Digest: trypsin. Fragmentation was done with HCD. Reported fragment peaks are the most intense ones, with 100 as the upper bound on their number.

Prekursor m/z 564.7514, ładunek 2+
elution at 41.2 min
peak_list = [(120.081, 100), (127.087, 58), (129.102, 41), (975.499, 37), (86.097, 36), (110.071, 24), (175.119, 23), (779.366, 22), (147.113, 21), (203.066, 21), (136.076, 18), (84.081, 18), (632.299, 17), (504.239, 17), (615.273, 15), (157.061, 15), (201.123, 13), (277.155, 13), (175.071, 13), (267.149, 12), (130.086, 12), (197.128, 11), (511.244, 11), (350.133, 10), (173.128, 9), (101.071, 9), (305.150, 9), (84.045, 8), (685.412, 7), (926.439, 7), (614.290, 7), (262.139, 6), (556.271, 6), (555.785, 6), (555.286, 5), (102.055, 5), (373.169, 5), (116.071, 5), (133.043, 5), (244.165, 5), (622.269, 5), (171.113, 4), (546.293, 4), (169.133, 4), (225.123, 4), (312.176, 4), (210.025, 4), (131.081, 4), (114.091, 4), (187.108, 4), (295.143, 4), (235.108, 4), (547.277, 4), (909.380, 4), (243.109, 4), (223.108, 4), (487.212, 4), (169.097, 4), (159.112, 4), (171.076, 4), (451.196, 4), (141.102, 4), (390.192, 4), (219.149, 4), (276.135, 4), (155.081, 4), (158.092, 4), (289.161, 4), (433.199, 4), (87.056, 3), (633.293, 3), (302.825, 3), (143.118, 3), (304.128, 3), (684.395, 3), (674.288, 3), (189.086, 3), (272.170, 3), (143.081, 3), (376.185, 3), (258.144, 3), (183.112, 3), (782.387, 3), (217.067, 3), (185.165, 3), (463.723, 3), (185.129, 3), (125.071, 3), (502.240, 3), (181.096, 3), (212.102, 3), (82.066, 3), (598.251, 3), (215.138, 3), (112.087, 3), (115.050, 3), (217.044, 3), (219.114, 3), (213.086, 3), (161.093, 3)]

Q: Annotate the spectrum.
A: y1 +K = 147.113 | y2 +D = 262.139 | y3 +Q = 390.192 | y4 +N = 504.239 | y5 +Q = 632.299 | y6 +F = 779.366 | y7 +F = 926.439 | y7++ = 463.723 | b2 +SD = 203.066 | b3 +F = 350.133 | y1-H2O = 129.102 | y1-NH3 = 130.086 | y3-NH3 = 373.169 | y4-NH3 = 487.212 | y5-H2O = 614.290 | y5-NH3 = 615.273 | a2 = 175.071 | Imm-Q-NH3 = 84.045 | Imm-K-NH3 = 84.081 | Imm-N = 87.056 | Imm-Q = 101.071 | Imm-F = 120.081

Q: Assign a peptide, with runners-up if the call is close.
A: SDFFQNQDK
Estimated confidence: 99%